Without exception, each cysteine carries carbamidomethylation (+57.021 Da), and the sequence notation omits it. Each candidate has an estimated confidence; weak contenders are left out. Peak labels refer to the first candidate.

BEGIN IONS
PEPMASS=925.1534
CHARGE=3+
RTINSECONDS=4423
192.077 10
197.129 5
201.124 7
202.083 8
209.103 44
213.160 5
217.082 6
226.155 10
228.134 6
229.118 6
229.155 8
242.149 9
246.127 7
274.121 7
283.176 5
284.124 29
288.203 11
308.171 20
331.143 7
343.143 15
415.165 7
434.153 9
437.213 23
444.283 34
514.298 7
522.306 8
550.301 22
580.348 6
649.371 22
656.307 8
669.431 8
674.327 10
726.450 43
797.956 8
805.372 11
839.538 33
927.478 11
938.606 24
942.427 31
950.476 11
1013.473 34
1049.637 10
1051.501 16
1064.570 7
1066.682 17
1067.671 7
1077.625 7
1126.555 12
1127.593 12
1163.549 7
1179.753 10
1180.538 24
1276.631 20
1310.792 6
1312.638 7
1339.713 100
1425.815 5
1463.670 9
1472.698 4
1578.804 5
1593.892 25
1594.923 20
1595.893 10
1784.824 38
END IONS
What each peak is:
m/z 444.283: y4+
m/z 669.431: y6+ +PK
m/z 726.450: y7+ +G
m/z 839.538: y8+ +L
m/z 938.606: y9+ +V
m/z 1066.682: y10+ +Q
m/z 1179.753: y11+ +I
m/z 1310.792: y12+ +M
m/z 1425.815: y13+ +D
m/z 1593.892: y15+ +PA
m/z 209.103: b2+ +AH
m/z 308.171: b3+ +V
m/z 437.213: b4+ +E
m/z 550.301: b5+ +I
m/z 649.371: b6+ +V
m/z 1051.501: b10+
m/z 1180.538: b11+ +E
m/z 1463.670: b14+ +PAD
m/z 1049.637: y10-NH3+
m/z 522.306: a5+
m/z 201.124: int VT
m/z 213.160: int IV
m/z 217.082: int TD
m/z 226.155: int PK
m/z 228.134: int QV
m/z 229.118: int VE
m/z 242.149: int IQ
m/z 283.176: int GPK
m/z 284.124: int PAD
m/z 415.165: int PADM
m/z 656.307: int PADMIQ
Putative IDs:
- AHVEIVTDGEEPADMIQVLGPKPSLK (confidence 99%)
PTMs: none | Chemical formula: C122H201N31O40S | Explained intensity: 52% | Bonds covered: 16 of 25

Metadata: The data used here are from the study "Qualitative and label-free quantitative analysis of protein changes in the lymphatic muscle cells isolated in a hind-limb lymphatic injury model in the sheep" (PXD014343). Taxonomy: Ovis aries. Sample details: material: primary lymphatic muscle cells (cultured); medium: DMEM high glucose with 10% fetal bovine serum; pooling: cells pooled from three sheep by leg of origin. The protein sample was treated with trypsin for digestion. The instrument in this experiment was Q Exactive.